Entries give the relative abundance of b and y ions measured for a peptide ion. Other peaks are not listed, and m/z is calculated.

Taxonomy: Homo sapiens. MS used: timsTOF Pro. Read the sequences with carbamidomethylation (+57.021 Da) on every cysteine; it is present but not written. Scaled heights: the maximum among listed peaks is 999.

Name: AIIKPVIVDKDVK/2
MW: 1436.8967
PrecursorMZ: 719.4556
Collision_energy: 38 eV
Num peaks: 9
246.181 999 y2
489.303 896 y4
523.360 568 b5
604.330 344 y5
622.429 190 b6
703.398 723 y6
816.483 482 y7
915.551 172 y8
1012.604 172 y9

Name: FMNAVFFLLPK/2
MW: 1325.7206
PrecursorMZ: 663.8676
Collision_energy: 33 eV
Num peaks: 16
244.166 318 y2
279.116 333 b2
357.250 711 y3
393.159 538 b3
464.196 318 b4
470.334 545 y4
563.265 83 b5
617.402 348 y5
710.333 598 b6
764.471 999 y6
857.401 431 b7
863.539 651 y7
934.576 303 y8
970.486 197 b8
1048.619 870 y9
1179.659 76 y10

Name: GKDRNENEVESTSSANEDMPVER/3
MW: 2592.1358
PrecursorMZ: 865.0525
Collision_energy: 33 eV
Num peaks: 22
304.162 547 y2
472.215 473 b8++
500.283 694 y4
530.740 662 y9++
586.271 925 b10++
629.787 652 b11++
631.323 579 y5
680.310 999 b12++
723.826 526 b13++
746.350 421 y6
767.342 757 b14++
776.333 536 y14++
802.861 683 b15++
814.380 242 b7
859.882 242 b16++
875.393 631 y7
924.404 778 b17++
989.436 116 y8
1047.438 347 b19++
1147.004 473 y20++
1171.534 147 b10
1234.537 515 y11

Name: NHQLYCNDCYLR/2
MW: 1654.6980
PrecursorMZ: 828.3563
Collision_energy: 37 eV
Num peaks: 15
252.109 999 b2
380.168 122 b3
451.266 317 y3
493.252 987 b4
611.297 536 y4
656.315 877 b5
726.324 451 y5
816.346 317 b6
840.367 146 y6
930.389 122 b7
1000.398 877 y7
1163.461 451 y8
1276.545 134 y9
1404.604 122 y10
1481.594 122 b11

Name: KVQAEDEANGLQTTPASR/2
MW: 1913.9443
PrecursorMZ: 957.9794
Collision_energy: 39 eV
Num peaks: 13
262.151 460 y2
356.229 999 b3
430.241 730 y4
531.289 471 y5
556.309 135 b5
632.336 517 y6
671.336 528 b6
760.395 258 y7
800.378 146 b7
1044.543 584 y10
1115.580 112 y11
1283.623 460 b12
1485.718 112 b14